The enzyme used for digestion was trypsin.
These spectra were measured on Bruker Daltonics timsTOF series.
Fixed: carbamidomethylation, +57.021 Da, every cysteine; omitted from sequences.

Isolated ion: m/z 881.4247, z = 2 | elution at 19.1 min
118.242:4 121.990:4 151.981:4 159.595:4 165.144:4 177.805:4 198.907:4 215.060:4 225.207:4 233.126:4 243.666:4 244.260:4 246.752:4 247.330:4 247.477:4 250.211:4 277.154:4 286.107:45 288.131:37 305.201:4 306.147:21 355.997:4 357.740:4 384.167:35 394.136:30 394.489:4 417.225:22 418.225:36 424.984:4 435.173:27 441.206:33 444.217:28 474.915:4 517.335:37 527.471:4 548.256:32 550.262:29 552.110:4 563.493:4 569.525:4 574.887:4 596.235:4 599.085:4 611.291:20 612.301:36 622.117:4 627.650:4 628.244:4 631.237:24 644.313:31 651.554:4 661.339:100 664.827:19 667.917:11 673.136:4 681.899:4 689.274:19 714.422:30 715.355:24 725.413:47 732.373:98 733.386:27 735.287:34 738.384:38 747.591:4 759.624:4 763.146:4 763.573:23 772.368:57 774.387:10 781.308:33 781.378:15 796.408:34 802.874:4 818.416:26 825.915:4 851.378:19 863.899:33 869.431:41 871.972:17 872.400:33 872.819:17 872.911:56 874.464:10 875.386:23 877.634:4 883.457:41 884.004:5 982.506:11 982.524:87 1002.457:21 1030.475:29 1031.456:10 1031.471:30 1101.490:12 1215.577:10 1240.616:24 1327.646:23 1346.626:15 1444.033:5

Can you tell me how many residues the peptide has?
It has 16 residues.

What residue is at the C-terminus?
The residue is arginine (R).

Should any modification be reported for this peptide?
No, none to report.

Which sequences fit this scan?
AFSESGSNLHALMNQR
Match confidence: 90%

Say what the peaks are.
b3-H2O 288.131, b3 306.147, y3 417.225, y4 548.256, y11-NH3++ 612.301, y5-NH3 644.313, y5 661.339, y6-NH3 715.355, y6 732.373, y14++ 772.368, y7 869.431, prec-H2O++ 872.400, prec-NH3++ 872.911, b9-H2O 875.386, y8 982.524, a10 1002.457, b10 1030.475, b10 13C 1031.471, b11 1101.490, y11 1240.616, y12 1327.646

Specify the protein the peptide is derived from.
Rho GTPase-activating protein 11A (ARHGAP11A, Q6P4F7), residues 602 to 617.

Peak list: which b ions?
b3, b10 and b11.